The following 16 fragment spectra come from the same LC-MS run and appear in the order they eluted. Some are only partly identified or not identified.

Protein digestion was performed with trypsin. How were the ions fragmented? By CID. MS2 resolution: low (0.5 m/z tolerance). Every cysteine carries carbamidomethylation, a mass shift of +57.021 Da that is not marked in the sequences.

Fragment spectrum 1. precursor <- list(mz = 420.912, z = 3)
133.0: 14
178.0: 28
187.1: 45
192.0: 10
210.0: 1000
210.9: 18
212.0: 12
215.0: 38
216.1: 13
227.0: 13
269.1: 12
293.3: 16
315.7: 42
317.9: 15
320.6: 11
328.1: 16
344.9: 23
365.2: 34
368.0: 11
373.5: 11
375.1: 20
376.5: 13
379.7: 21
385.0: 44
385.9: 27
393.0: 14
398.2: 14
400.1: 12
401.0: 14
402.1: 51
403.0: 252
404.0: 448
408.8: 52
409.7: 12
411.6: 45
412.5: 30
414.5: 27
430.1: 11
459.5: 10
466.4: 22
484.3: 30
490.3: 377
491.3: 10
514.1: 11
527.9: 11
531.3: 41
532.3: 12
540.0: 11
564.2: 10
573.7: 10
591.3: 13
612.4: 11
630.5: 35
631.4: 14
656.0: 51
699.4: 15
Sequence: NTESVVVTGLIK at M+1, 0.50
Ion assignments: y3++ at 187.1

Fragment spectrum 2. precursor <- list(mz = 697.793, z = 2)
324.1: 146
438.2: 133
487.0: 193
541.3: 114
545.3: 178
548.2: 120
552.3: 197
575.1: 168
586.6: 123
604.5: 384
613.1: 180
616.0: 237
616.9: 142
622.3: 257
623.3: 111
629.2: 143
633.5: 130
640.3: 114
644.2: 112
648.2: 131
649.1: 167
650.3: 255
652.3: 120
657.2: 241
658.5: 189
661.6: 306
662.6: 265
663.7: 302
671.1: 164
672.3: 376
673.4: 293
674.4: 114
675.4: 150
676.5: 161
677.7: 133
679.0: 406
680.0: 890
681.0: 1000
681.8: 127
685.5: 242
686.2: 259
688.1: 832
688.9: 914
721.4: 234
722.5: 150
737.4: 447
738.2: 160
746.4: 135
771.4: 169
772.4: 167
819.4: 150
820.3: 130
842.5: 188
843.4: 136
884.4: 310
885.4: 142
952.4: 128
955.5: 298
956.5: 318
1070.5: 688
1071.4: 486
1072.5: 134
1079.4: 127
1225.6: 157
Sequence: YCDAFSSMVEGK at M+1, 0.99
PTMs: only the fixed ones
Elemental formula: C59H88N14O21S2
Cleavages seen: 6 of 11
Ion assignments: b2 at 324.1 | y5-H2O at 545.3 | y11++ at 616.0 | a5 at 629.2 | y6 at 650.3 | b5 at 657.2 | precursor-H2O++ at 688.1 | y7 at 737.4 | y7 13C at 738.2 | y8 at 884.4 | y8 13C at 885.4 | y9 at 955.5 | y10 at 1070.5 | y10 13C at 1071.4

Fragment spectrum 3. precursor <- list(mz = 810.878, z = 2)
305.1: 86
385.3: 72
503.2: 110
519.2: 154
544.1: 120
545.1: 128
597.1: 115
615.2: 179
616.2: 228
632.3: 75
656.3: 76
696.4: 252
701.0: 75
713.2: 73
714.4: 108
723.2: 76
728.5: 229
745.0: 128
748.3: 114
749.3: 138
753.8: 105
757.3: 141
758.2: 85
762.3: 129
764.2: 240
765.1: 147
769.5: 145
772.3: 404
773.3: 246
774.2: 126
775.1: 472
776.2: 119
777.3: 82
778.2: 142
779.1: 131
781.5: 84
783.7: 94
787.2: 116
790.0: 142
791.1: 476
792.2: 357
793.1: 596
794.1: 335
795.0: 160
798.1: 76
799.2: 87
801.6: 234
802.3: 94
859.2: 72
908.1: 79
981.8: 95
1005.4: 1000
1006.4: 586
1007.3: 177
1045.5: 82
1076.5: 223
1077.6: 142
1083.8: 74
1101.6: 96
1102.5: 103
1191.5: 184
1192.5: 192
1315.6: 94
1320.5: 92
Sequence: LDAEDAPM(ox)EIDVSAK at M+1, 0.99
PTMs: oxidation on M8
Elemental formula: C67H110N16O28S
Cleavages seen: 10 of 14
Ion assignments: y3 at 305.1 | y9++ at 503.2 | y5 at 519.2 | b5 at 544.1 | b6 at 615.2 | y6 at 632.3 | y13++ at 696.4 | y14++ at 753.8 | precursor-H2O++ at 801.6 | b8 at 859.2 | y9 at 1005.4 | y9 13C at 1006.4 | y10 at 1076.5 | y10 13C at 1077.6 | y11 at 1191.5 | b12 at 1315.6 | y12 at 1320.5

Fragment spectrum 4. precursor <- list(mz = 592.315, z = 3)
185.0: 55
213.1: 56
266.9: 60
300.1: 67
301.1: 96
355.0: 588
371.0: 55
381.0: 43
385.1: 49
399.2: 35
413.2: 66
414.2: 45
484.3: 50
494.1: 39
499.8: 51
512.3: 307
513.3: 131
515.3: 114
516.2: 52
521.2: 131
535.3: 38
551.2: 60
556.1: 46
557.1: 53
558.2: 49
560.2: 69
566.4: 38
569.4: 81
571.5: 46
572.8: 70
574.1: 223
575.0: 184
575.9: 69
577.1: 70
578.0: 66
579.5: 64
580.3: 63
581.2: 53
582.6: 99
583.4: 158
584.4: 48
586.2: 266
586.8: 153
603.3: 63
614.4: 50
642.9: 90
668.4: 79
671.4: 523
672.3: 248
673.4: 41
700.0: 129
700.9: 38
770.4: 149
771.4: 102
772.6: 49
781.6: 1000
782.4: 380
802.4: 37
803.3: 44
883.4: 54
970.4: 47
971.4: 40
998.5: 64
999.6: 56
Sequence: LVYNLPGTGGELHFTR at M+1, 0.80
Ion assignments: b2 at 213.1 | y4 at 560.2 | b5 at 603.3 | y12++ at 642.9 | y13++ at 700.0 | y14++ at 781.6 | y6 at 802.4

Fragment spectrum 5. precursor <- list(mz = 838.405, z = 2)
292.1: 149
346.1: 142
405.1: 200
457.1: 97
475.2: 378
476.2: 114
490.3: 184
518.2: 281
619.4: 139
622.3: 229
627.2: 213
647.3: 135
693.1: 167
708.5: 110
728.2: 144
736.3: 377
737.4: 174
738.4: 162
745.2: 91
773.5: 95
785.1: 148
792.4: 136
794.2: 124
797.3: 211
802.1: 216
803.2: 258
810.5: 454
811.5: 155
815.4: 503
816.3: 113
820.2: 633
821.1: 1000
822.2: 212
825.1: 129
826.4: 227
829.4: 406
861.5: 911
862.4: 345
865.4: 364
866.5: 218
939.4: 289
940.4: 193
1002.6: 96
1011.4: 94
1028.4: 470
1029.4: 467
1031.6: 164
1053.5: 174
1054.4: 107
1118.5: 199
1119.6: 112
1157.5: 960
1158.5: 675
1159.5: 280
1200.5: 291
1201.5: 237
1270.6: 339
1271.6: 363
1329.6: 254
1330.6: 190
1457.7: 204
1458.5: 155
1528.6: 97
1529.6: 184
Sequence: GYALIEYENFEQAK at M+1, 0.99
PTMs: none
Elemental formula: C77H111N17O25
Cleavages seen: 11 of 13
Ion assignments: b3 at 292.1 | y3 at 346.1 | b4 at 405.1 | y4-H2O at 457.1 | y4 at 475.2 | y4 13C at 476.2 | a5 at 490.3 | b5 at 518.2 | a6 at 619.4 | y5 at 622.3 | b6 at 647.3 | y6 at 736.3 | y6 13C at 737.4 | b7-H2O at 792.4 | b7 at 810.5 | b7 13C at 811.5 | y7 at 865.4 | y7 13C at 866.5 | b8 at 939.4 | b8 13C at 940.4 | y8 at 1028.4 | b9 at 1053.5 | b9 13C at 1054.4 | y9 at 1157.5 | y9 13C at 1158.5 | b10 at 1200.5 | b10 13C at 1201.5 | y10 at 1270.6 | b11 at 1329.6 | b11 13C at 1330.6 | b12 at 1457.7 | b12 13C at 1458.5 | b13 at 1528.6

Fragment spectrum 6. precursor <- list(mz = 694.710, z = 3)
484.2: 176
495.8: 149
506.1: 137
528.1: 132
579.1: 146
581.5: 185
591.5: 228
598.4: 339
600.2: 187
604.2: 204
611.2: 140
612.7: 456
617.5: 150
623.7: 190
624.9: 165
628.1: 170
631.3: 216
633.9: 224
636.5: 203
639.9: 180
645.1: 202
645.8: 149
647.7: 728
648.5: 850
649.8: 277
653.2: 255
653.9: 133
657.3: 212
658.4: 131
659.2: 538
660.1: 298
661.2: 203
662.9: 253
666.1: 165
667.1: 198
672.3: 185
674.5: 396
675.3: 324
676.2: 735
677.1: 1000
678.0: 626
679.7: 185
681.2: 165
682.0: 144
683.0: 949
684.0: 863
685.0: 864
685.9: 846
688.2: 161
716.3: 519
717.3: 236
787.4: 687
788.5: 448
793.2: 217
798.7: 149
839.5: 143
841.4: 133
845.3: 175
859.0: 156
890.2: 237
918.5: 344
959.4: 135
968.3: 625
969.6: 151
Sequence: GAVLSHANFIANVAGQDLGVK at M+1, 0.99
PTMs: none
Elemental formula: C92H149N27O28
Cleavages seen: 7 of 20
Ion assignments: b12++ at 598.4 | b13++ at 647.7 | y6 at 659.2 | y6 13C at 660.1 | y7 at 716.3 | y7 13C at 717.3 | y8 at 787.4 | y8 13C at 788.5 | b18++ at 890.2 | b19++ at 918.5 | b20++ at 968.3

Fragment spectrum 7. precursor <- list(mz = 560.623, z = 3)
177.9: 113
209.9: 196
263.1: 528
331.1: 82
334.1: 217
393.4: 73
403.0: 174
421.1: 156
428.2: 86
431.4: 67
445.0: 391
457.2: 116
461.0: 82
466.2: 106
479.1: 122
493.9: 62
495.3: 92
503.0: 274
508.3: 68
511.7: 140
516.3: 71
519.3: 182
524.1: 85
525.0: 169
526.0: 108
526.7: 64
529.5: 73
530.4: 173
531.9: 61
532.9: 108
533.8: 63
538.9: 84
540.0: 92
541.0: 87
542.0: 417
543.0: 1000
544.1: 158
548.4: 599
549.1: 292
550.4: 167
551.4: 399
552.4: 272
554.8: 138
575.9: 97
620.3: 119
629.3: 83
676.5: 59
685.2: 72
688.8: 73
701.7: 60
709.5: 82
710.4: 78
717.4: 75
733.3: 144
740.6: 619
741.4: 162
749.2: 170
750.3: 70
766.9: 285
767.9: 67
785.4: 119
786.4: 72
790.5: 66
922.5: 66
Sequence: FVAPDVSTLESDSAIK at M+1, 0.80
Ion assignments: y4++ at 209.9 | y3 at 331.1 | b9++ at 466.2 | y5-NH3 at 516.3 | b5 or b10++ at 530.4 | y6 at 620.3 | b6 at 629.3 | y7 at 749.2 | y7 13C at 750.3 | b15++ or y15++ at 766.9

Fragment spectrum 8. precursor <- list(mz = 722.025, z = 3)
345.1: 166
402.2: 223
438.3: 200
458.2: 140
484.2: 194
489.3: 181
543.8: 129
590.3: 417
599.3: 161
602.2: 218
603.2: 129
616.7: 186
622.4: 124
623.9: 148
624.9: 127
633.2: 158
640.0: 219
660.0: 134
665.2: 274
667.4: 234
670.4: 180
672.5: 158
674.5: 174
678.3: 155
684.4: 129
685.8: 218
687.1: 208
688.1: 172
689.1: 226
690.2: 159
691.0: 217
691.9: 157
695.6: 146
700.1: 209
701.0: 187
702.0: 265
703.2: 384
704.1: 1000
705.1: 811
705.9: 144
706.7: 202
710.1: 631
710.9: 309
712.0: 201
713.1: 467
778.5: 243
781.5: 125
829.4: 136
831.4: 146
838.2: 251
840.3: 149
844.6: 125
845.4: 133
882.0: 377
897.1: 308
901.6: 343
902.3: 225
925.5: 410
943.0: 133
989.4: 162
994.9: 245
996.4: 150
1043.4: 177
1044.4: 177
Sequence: EAAVISM(ox)GTEVNDLDLSNIR at M+1, 0.45
Ion assignments: y3 at 402.2 | b5 at 484.2 | y4 at 489.3 | y5 at 602.2 | b13++ at 667.4 | b15++ at 781.5 | b16++ at 838.2 | y15++ at 840.3 | y16++ at 897.1

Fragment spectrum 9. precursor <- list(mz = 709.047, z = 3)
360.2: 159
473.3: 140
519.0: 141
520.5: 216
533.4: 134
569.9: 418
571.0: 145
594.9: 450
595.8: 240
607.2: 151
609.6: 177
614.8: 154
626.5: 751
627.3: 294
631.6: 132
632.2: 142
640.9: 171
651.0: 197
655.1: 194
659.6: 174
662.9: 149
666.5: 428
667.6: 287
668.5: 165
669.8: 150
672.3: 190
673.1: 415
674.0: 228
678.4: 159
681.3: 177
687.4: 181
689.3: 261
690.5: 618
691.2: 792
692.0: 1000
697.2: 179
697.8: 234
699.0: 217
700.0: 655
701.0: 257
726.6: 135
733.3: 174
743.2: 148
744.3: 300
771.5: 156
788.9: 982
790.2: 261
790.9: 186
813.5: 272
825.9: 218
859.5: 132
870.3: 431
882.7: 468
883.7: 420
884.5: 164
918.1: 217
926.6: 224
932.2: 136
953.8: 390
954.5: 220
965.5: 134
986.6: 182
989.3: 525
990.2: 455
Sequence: DRPTCIPQAVLEAQAIAAAK at M+2, 0.85 / DRPTCIPQAVLEAQ(deam)AIAAAK at M+1, 0.10
A deamidated peptide is hard to tell from a heavier isotope of the unmodified one.
PTMs: only the fixed ones
Elemental formula: C91H155N27O29S
Cleavages seen: 9 of 19
Ion assignments for the leading candidate: y4 at 360.2 | y5 at 473.3 | b9++ at 520.5 | b10++ at 569.9 | b11++ at 626.5 | y7 at 672.3 | y14++ or b12++ at 691.2 | b15++ at 825.9 | b16++ at 882.7 | y18++ at 926.6 | b18++ at 953.8 | b19++ at 989.3

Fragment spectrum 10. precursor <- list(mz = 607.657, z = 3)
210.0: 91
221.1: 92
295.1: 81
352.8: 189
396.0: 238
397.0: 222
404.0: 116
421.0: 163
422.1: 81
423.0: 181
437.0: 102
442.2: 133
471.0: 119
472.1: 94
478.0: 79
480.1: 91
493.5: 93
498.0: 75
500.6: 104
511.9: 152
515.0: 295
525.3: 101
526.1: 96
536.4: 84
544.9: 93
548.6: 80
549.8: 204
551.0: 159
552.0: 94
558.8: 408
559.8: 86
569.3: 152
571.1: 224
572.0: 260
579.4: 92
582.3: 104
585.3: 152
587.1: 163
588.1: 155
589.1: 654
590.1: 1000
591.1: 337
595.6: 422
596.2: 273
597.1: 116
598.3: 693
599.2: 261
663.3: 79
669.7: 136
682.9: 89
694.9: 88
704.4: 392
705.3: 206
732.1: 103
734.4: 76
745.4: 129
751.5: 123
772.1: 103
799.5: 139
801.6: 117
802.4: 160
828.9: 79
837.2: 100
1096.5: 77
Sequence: QAVALLQDNYPEFIAK at M+1, 0.45
Ion assignments: y6++ at 352.8 | y9++ at 548.6 | b10++ at 558.8 | b6-NH3 at 579.4 | b6 at 596.2 | b6 13C at 597.1 | b11-H2O++ at 598.3 | y11++ at 669.7 | y6 at 704.4 | y6 13C at 705.3 | b13++ at 745.4 | y9 at 1096.5

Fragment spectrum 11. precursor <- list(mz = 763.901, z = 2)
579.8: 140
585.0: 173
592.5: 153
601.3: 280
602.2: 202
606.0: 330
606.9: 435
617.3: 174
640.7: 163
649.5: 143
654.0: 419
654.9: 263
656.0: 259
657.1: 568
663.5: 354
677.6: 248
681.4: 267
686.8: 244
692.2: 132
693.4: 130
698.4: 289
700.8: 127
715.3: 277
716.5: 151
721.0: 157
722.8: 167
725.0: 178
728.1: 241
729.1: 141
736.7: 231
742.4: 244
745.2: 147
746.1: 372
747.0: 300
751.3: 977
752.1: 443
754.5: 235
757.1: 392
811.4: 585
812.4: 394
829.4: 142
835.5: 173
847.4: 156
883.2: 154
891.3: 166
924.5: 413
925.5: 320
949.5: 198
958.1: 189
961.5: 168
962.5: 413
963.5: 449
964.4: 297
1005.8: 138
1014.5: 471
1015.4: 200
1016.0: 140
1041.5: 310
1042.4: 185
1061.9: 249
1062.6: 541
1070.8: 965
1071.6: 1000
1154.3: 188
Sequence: CVDNILPLPEDLK at M+1, 0.65
Ion assignments: y5 at 601.3 | b5 at 602.2 | b6 at 715.3 | b6 13C at 716.5 | precursor-H2O++ at 754.5 | y7 at 811.4 | y8 at 924.5

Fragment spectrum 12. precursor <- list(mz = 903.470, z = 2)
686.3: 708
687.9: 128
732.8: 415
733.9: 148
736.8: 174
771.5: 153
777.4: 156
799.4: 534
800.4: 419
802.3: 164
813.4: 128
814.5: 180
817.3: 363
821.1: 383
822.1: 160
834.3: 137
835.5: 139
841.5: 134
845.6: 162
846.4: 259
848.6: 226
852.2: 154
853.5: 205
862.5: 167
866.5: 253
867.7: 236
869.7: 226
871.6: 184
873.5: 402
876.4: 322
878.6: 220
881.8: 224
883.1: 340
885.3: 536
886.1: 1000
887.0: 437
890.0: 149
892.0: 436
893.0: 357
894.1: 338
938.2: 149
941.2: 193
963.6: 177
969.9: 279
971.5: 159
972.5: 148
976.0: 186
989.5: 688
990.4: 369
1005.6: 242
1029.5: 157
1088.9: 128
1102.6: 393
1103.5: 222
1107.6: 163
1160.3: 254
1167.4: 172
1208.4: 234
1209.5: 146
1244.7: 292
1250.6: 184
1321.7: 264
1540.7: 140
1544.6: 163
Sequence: LGSLILDSNDFSGEIPK at M+1, 0.50
Ion assignments: y7 at 777.4 | b8 at 799.4 | y16++ at 846.4 | y11 at 1208.4 | y11 13C at 1209.5 | b12-H2O at 1244.7 | y12 at 1321.7

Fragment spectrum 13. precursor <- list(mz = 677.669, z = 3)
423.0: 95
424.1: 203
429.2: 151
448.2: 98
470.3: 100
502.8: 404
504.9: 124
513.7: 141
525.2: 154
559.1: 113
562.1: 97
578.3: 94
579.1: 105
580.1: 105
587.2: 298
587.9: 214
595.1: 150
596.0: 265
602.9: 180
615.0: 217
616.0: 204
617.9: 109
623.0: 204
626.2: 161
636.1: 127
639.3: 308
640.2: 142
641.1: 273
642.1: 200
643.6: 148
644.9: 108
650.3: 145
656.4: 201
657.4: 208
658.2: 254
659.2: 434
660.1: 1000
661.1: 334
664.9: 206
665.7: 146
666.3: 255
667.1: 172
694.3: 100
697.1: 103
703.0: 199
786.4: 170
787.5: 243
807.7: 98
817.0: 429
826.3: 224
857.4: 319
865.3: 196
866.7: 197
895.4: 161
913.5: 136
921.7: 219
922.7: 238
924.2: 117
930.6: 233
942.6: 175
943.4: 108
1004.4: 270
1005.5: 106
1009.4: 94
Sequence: VAINDIAESIM(ox)AFNTNYK at M+1, 0.99
PTMs: oxidation on M11
Elemental formula: C89H140N22O30S
Cleavages seen: 12 of 17
Ion assignments: y3 at 424.1 | y8++ at 502.8 | b10++ at 513.7 | y4 at 525.2 | b11++ at 587.2 | y10++ at 602.9 | b12++ at 623.0 | b6 at 626.2 | y5 at 639.3 | y5 13C at 640.2 | y12++ at 703.0 | y6 at 786.4 | y14++ at 817.0 | b8 at 826.3 | y7 at 857.4 | b9 at 913.5 | y16++ at 930.6 | b17++ at 942.6 | y8 at 1004.4 | y8 13C at 1005.5

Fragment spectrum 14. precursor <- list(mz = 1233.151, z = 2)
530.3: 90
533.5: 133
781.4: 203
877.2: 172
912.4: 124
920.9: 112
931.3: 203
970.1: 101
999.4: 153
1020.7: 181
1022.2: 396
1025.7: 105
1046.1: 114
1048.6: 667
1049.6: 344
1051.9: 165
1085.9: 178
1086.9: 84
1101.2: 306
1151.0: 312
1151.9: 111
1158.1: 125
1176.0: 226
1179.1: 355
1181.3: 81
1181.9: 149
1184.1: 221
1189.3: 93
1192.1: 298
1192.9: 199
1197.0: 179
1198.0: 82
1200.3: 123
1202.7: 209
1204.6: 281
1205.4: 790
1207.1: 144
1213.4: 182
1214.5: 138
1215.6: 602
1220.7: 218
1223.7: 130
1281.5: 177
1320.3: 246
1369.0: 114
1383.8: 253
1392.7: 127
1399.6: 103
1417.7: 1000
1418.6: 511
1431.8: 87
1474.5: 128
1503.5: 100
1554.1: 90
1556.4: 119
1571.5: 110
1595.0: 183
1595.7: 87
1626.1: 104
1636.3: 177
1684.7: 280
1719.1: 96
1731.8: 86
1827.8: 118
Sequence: VGLVAPVDVVVPPGNTGLDPSQTSF, 0.40
Ion assignments: y7 at 781.4 | b11 at 1048.6 | b11 13C at 1049.6 | y14-H2O at 1399.6 | y14 at 1417.7 | y14 13C at 1418.6 | b18 at 1684.7

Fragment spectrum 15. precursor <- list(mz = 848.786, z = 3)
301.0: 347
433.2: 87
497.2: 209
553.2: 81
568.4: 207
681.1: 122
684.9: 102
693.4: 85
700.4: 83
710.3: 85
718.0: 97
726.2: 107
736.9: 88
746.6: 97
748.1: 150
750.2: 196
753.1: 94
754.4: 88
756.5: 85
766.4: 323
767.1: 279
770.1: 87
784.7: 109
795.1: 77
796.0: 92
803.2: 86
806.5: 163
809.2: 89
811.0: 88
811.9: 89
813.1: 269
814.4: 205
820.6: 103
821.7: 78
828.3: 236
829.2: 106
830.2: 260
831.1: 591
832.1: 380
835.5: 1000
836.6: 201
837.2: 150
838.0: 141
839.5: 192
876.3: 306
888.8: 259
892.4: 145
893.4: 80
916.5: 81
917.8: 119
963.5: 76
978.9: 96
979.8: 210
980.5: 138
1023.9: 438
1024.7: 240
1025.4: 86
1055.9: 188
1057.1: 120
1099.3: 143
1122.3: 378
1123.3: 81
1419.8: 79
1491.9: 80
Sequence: TTMVPAFQSLETIAGEVSIAPVPGK at M+1, 0.90
PTMs: none
Elemental formula: C114H187N27O36S
Cleavages seen: 9 of 24
Ion assignments: y3 at 301.0 | b4 at 433.2 | y5 at 497.2 | y6 at 568.4 | y7 at 681.1 | b13++ at 710.3 | b14-H2O++ at 736.9 | b7 at 748.1 | b8 at 876.3 | b17++ at 888.8 | b20++ at 1023.9 | y21++ at 1055.9 | b22++ at 1122.3 | b13 at 1419.8

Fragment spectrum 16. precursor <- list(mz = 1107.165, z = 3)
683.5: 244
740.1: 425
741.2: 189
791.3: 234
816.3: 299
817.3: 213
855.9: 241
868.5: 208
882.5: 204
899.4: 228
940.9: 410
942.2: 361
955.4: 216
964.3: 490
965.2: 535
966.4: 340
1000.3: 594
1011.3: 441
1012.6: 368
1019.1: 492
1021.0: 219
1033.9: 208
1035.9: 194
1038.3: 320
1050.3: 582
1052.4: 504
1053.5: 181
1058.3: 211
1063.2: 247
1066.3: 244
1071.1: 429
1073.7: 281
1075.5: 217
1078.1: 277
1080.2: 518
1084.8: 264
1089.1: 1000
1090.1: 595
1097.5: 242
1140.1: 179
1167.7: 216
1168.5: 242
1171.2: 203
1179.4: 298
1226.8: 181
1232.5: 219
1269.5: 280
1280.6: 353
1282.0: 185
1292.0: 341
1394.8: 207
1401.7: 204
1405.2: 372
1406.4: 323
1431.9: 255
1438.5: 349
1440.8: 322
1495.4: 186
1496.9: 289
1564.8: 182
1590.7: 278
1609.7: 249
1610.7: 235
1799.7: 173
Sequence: M(ox)SFEPQDLNGDTSGLGPFELDALQDWEYK at M+1, 0.90
PTMs: oxidation on M1
Elemental formula: C147H212N34O52S
Cleavages seen: 9 of 28
Ion assignments: y14++ at 855.9 | y6 at 868.5 | y16++ at 940.9 | b18++ at 955.4 | b8 at 964.3 | y8 at 1052.4 | y8 13C at 1053.5 | b11-H2O at 1232.5 | y10 at 1280.6 | y23++ at 1292.0 | b13 at 1438.5 | b26++ at 1440.8